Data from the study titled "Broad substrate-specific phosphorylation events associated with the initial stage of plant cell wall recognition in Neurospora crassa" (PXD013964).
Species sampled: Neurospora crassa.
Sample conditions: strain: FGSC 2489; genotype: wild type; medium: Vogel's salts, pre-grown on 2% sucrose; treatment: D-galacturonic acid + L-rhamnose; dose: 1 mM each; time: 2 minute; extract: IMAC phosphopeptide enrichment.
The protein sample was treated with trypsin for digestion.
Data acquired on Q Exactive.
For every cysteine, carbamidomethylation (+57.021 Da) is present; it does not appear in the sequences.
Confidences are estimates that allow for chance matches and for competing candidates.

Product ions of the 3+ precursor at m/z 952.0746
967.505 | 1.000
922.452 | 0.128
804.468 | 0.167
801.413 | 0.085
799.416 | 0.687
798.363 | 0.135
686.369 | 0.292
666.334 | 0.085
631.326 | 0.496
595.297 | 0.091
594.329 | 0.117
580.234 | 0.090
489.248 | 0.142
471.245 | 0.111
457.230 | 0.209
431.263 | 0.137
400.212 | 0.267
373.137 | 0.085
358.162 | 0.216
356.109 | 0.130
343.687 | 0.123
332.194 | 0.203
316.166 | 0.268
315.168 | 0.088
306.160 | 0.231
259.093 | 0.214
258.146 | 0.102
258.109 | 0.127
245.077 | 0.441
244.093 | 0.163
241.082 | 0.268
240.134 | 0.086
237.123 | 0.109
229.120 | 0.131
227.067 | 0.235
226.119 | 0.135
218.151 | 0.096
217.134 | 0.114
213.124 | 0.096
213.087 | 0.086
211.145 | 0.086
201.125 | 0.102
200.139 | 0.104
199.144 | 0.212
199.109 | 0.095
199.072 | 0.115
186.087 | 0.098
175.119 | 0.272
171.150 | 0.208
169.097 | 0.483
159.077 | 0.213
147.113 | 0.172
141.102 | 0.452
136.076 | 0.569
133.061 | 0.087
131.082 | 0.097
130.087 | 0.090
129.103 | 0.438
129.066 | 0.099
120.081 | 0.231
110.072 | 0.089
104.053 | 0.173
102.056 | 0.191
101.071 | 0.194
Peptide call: VVEEIFS[Phospho]EDEEEDQEPAPAPVEMR
Conf.: 90%
Chemical formula: C118H181N28O50PS
Theoretical neutral mass: 2853.1940 Da
Precursor mass error: +2.8 ppm
Protein match: Stage V sporulation protein K (NCU09357, Q7S2N1)
Protein positions: 2169-2192
Taxon: Neurospora crassa
Measured neutral mass: 2853.202 Da
Residues whose order the peaks leave open: I5-E15, P16-A17, P18-A19, P20-E22
Peak assignments:
Imm-Q	101.071
Imm-E	102.056
Imm-M	104.053
Imm-F	120.081
a2	171.150
y1	175.119
b2	199.144
APA internal	240.134
y2	306.160
y5 2+	316.166
VEE internal	358.162
EDQ internal	373.137
y7 2+	400.212
b4	457.230
VEEI internal	471.245
y5	631.326
y7	799.416
y9	967.505